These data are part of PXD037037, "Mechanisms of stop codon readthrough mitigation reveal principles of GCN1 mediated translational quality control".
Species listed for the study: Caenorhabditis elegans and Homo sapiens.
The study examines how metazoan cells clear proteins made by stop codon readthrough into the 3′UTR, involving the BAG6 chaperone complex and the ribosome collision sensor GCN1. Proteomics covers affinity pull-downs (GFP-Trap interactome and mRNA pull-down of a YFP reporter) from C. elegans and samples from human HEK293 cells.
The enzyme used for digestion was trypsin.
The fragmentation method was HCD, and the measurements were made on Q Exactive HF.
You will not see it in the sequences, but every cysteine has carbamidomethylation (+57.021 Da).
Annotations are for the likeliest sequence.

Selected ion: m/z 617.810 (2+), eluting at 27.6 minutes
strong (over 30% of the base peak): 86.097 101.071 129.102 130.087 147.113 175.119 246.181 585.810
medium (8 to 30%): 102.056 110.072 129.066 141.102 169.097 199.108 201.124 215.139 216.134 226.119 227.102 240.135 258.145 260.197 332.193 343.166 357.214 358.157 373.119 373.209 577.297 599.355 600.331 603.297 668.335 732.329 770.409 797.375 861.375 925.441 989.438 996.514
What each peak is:
- precursor-CH4SO^2, 585.81
- y1, 147.11
- y1-H2O, 129.10
- y1-NH3, 130.09
- imm. L/I, 86.10
- imm. Q, 101.07
- y2, 246.18
- imm. E, 102.06
- b8, 989.44
- b8-CH4SO, 925.44
- b7, 861.38
- y3-NH3, 357.21
- y6^2, 373.21
- b6, 732.33
- b6-NH3^2, 358.16
- b7-CH4SO, 797.38
- b6-CH4SO, 668.34
- b5, 603.30
Top candidate: RADM[Oxidation]LEEQVK
Probability: 0.99
Modified residues: oxidation on M4
Matched intensity: 64%
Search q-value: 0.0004
Protein: Transmembrane protein 245 (CELE_M01F1.4, Q21453)
Location: 491-500
Observed mass: 1233.605 Da
Residues the ladder does not order: R1-M4